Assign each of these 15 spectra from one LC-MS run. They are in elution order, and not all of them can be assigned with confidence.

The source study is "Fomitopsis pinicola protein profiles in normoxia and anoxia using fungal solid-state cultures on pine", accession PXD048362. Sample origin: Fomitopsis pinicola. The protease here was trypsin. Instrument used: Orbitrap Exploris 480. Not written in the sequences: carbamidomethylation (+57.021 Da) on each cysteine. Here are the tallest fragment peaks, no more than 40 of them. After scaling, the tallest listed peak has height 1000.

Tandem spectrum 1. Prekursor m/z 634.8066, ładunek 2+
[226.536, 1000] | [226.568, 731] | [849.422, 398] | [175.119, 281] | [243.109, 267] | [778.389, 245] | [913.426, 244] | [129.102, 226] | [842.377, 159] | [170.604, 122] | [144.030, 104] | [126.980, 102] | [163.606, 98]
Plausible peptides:
  AGNLANSM[+15.9949]ATFR, 90%
PTMs: oxidation on M8
Precursor mass error: +0.6 ppm
Protein match: Uncharacterized protein (FOMPIDRAFT_50029, S8DPV5)
Ion assignments: y(8)-64 at 849.422; y(1) at 175.119; b(3) at 243.109; y(7)-64 at 778.389; y(8) at 913.426; y(7) at 842.377

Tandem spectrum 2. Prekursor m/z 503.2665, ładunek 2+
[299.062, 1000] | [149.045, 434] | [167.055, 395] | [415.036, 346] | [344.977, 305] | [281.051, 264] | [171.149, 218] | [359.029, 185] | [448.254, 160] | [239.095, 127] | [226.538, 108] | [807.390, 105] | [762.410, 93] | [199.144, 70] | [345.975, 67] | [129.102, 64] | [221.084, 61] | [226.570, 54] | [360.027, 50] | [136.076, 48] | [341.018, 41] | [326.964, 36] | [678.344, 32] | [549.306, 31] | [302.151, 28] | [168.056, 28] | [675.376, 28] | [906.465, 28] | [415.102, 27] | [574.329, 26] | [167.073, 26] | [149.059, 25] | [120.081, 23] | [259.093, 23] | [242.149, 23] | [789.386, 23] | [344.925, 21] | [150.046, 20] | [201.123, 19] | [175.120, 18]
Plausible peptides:
  VVEETPGFK, 90%
PTMs: none
Precursor mass error: +0.6 ppm
Ion assignments: a(2) at 171.149; y(4) at 448.254; y(7) at 807.390; b(2) at 199.144; y(1)-18 at 129.102; y(6) at 678.344; y(5) at 549.306; y(8) at 906.465; F immonium at 120.081; y(7)-18 at 789.386
Likely co-fragmented peptide: AGISTTLNAR, charge 2, m/z 502.28; its peaks: y(1) at 175.120; b(3) at 242.149; y(5) at 574.329; y(6) at 675.376; y(7) at 762.410

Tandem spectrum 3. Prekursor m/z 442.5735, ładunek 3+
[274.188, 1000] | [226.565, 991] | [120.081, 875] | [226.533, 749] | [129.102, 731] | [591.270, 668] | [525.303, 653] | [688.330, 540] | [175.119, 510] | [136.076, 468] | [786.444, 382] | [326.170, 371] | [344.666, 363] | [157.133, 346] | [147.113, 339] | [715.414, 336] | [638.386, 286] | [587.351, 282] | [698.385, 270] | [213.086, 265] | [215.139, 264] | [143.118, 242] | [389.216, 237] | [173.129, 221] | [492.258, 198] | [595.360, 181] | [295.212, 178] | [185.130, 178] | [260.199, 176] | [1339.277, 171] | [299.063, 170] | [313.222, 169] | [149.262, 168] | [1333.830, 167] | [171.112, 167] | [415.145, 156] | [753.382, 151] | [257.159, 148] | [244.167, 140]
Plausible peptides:
  KALPDLPSDDVR, 99%
PTMs: none
Precursor mass error: -0.0 ppm
Protein match: Isoleucine--tRNA ligase, cytoplasmic (FOMPIDRAFT_38640, S8DYD4)
Ion assignments: y(2) at 274.188; y(5) at 591.270; b(5) at 525.303; y(6) at 688.330; y(1) at 175.119; internal LPD at 326.170; y(6)^2 at 344.666; b(6) at 638.386; y(3) at 389.216; b(3)-18 at 295.212; b(3) at 313.222; internal PSDD at 415.145; y(2)-17 at 257.159

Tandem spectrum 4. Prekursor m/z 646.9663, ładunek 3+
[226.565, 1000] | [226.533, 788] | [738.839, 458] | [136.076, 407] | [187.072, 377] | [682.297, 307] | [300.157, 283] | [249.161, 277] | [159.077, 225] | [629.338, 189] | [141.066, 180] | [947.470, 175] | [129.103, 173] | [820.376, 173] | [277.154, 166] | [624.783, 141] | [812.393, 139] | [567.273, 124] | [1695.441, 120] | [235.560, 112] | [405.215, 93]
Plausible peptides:
  GELYLDDGETFSHRDGK, 90%
PTMs: none
Precursor mass error: +0.8 ppm
Ion assignments: y(13)^2 at 738.839; Y immonium at 136.076; b(2) at 187.072; y(12)^2 at 682.297; b(3) at 300.157; internal LY-28 at 249.161; a(2) at 159.077; y(8) at 947.470; y(1)-18 at 129.103; y(14)^2 at 820.376; internal LY at 277.154; y(11)^2 at 624.783; y(10)^2 at 567.273

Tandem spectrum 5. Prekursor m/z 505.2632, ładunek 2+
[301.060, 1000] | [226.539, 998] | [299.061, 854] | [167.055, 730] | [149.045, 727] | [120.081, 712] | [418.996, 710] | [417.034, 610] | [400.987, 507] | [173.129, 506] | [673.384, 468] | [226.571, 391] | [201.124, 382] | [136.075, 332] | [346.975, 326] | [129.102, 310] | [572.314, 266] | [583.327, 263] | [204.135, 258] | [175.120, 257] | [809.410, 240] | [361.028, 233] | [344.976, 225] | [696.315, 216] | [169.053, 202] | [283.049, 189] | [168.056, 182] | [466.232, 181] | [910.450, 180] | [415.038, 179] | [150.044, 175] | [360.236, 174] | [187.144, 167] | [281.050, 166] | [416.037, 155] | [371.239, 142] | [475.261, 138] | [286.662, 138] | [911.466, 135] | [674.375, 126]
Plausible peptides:
  VTITEFDGK, 99%
PTMs: none
Precursor mass error: -0.9 ppm
Protein match: DUF300-domain-containing protein (FOMPIDRAFT_1025649, S8DT37)
Ion assignments: F immonium at 120.081; a(2) at 173.129; b(2) at 201.124; y(1)-18 at 129.102; y(2) at 204.135; y(7) at 809.410; y(6) at 696.315; y(4) at 466.232; y(8) at 910.450

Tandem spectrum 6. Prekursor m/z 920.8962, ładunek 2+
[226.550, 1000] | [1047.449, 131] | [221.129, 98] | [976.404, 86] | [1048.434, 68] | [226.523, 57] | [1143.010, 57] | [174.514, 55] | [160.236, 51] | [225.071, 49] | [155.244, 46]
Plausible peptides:
  TFGCGSAIASSSYM[+15.9949]TER, 60%
Ion assignments: y(9) at 1047.449; a(2) at 221.129; y(8) at 976.404

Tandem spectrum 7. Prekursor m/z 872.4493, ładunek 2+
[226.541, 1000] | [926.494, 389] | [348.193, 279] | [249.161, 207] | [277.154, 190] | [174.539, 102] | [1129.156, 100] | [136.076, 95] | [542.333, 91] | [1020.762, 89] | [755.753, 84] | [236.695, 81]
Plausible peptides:
  YIALQNDPTGEGPLQK, 90%
PTMs: none
Precursor mass error: +0.1 ppm
Ion assignments: y(9) at 926.494; b(3) at 348.193; a(2) at 249.161; b(2) at 277.154; Y immonium at 136.076; y(5) at 542.333

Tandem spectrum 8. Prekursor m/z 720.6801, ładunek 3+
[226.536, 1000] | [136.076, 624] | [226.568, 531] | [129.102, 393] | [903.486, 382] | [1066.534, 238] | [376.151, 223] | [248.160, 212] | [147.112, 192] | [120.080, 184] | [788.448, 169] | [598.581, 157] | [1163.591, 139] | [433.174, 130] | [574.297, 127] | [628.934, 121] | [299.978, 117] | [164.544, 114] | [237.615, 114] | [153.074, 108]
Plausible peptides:
  NSQGKDFYGPYDAQELVTK, 90%
PTMs: none
Precursor mass error: +0.6 ppm
Ion assignments: Y immonium at 136.076; y(1)-18 at 129.102; y(9) at 1066.534; internal PYD at 376.151; y(2) at 248.160; y(1) at 147.112; F immonium at 120.080; y(7) at 788.448; y(10) at 1163.591

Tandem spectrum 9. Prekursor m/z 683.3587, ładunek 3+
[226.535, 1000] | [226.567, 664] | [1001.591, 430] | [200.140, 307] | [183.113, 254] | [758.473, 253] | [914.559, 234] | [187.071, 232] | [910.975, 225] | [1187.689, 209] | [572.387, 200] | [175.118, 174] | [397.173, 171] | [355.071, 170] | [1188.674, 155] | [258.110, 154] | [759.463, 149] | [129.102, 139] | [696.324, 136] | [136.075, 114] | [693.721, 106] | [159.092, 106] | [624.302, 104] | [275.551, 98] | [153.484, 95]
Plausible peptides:
  QVGEAASAM[+15.9949]SVSGVWGVIKR, 90%
PTMs: oxidation on M9
Precursor mass error: +1.1 ppm
Protein match: ClpP/crotonase (FOMPIDRAFT_1117410, S8ED20)
Ion assignments: y(9) at 1001.591; a(2) at 200.140; y(6) at 758.473; y(8) at 914.559; internal GE at 187.071; y(18)^2 at 910.975; y(11) at 1187.689; y(5) at 572.387; y(1) at 175.118; b(4)-17 at 397.173; internal GEA at 258.110; b(8)-18 at 696.324; W immonium at 159.092

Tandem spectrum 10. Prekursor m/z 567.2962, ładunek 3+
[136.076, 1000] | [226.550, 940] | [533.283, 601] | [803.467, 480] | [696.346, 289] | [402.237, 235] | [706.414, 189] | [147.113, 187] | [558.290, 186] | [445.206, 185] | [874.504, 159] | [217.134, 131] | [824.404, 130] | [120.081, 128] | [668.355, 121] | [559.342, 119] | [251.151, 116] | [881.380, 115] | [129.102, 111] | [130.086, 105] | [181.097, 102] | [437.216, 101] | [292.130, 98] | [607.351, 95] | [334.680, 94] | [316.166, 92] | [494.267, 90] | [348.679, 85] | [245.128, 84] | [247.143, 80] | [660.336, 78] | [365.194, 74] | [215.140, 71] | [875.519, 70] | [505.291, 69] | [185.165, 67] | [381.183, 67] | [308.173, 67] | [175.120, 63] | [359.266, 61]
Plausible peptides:
  AVHEPMTDLVILM[+15.9949]SK, 90%
PTMs: oxidation on M13
Precursor mass error: -1.0 ppm
Ion assignments: y(6) at 706.414; y(1) at 147.113; b(8) at 881.380; y(1)-18 at 129.102; y(1)-17 at 130.086; b(4) at 437.216; y(5) at 607.351; y(4) at 494.267; y(3) at 381.183; b(3) at 308.173
Likely co-fragmented peptide: IHGGPAYQAPFAELVK, charge 3, m/z 566.64; its peaks: b(2) at 251.151; y(3) at 359.266; b(4) at 365.194; b(6) at 533.283; b(7) at 696.346; y(7) at 803.467; b(8) at 824.404; y(8) at 874.504

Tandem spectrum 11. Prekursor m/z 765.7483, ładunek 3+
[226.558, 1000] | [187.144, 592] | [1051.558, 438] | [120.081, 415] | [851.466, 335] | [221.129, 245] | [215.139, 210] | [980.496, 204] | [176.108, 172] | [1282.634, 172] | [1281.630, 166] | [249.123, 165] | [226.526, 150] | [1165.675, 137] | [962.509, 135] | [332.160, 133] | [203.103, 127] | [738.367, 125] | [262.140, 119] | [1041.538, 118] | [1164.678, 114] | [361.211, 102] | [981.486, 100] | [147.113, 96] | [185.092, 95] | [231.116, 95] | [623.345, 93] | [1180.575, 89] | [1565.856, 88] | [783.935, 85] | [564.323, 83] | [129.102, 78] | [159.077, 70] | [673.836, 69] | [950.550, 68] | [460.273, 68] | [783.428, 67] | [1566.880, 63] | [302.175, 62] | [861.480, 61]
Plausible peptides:
  TLSAGGSGVSSQVLTVSSIGGFRK, 90%
PTMs: none
Precursor mass error: +0.0 ppm
Protein match: NAD-binding protein (FOMPIDRAFT_60996, S8DS99)
Ion assignments: a(2) at 187.144; F immonium at 120.081; y(8) at 851.466; b(2) at 215.139; y(11) iso1 at 1165.675; y(11) at 1164.678; y(1) at 147.113; y(15) at 1565.856; y(15)^2 iso1 at 783.935; y(5) at 564.323; y(1)-18 at 129.102; y(9) at 950.550; y(15)^2 at 783.428; b(3) at 302.175; y(17)^2 at 861.480
Likely co-fragmented peptide: FTTEAEIDYVVDK, charge 2, m/z 765.37; its peaks: b(2) at 249.123; y(2) at 262.140; y(3) at 361.211; y(4) at 460.273; y(6) at 738.367; y(8) at 980.496; y(10) at 1180.575

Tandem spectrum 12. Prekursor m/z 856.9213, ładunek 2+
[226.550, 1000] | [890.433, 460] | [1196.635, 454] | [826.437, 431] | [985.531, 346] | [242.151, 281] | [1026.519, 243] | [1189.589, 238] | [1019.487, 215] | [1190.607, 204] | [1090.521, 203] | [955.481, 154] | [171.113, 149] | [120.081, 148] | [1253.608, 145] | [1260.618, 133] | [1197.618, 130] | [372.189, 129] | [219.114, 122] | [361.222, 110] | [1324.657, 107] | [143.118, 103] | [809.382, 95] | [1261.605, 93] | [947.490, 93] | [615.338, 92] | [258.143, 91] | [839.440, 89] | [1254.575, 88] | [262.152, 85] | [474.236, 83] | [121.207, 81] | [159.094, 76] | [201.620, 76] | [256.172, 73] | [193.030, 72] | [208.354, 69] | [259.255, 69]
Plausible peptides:
  GLAFAYAEPEGM[+15.9949]VVSR, 90%
PTMs: oxidation on M12
Precursor mass error: +2.4 ppm
Ion assignments: y(8) at 890.433; b(3) at 242.151; y(10)-64 at 1026.519; y(11)-64 at 1189.589; y(9) at 1019.487; y(10) at 1090.521; b(2) at 171.113; F immonium at 120.081; y(12)-64 at 1260.618; y(3) at 361.222; a(2) at 143.118; y(2) at 262.152

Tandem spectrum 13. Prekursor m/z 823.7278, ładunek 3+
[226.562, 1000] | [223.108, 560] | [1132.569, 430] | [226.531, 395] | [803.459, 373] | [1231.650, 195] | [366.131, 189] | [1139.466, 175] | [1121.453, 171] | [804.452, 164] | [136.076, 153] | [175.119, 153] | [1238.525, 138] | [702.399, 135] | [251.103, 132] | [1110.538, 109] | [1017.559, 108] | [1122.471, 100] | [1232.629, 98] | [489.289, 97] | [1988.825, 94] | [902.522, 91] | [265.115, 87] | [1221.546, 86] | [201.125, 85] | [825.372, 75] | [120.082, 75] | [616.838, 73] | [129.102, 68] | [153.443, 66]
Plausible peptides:
  SYDATSHFETVVDDVTNVWKR, 99%
PTMs: none
Precursor mass error: +0.3 ppm
Protein match: Rab GDP dissociation inhibitor (FOMPIDRAFT_1022074, S8G0J5)
Ion assignments: a(2) at 223.108; y(9) at 1132.569; y(6) at 803.459; y(10) at 1231.650; b(3) at 366.131; b(10) at 1139.466; b(10)-18 at 1121.453; Y immonium at 136.076; y(1) at 175.119; b(11) at 1238.525; y(5) at 702.399; b(2) at 251.103; y(8) at 1017.559; y(3) at 489.289; y(7) at 902.522; internal TV at 201.125; F immonium at 120.082

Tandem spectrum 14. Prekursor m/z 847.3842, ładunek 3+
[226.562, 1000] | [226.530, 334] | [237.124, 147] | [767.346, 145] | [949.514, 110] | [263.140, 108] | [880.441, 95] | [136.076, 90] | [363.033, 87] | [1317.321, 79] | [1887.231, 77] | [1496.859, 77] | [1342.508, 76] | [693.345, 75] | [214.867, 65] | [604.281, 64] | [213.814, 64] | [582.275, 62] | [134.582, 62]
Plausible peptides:
  TYM[+15.9949]EELREYTNDVLYENWR, 60%
Ion assignments: a(2) at 237.124; y(5) at 767.346; y(6) at 880.441; Y immonium at 136.076; y(4) at 604.281

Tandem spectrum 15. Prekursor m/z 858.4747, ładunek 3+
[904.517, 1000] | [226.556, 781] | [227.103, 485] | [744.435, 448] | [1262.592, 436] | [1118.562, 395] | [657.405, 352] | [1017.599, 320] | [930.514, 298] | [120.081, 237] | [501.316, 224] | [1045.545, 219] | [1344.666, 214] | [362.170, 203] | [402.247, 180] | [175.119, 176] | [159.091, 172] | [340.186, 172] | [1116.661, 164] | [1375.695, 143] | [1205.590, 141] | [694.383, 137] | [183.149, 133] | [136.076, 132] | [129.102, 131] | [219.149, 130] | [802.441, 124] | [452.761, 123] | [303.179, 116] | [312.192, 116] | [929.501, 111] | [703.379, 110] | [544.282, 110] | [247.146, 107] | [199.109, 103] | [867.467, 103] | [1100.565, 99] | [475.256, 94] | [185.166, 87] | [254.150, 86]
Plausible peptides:
  IGGTFVQVGMGAPEIVLPITTMLTK, 90%
PTMs: none
Precursor mass error: +0.6 ppm
Protein match: Enoyl reductase (ER) domain-containing protein (FOMPIDRAFT_1022297, S8FR83)
Ion assignments: y(8) at 904.517; b(12) at 1118.562; y(9) at 1017.599; F immonium at 120.081; b(14) at 1344.666; internal PEI at 340.186; y(10) at 1116.661; y(6) at 694.383; y(1)-18 at 129.102; b(8) at 802.441; y(8)^2 at 452.761; internal PIT at 312.192; b(7) at 703.379; internal PITTM at 544.282; b(12)-18 at 1100.565; y(4)-17 at 475.256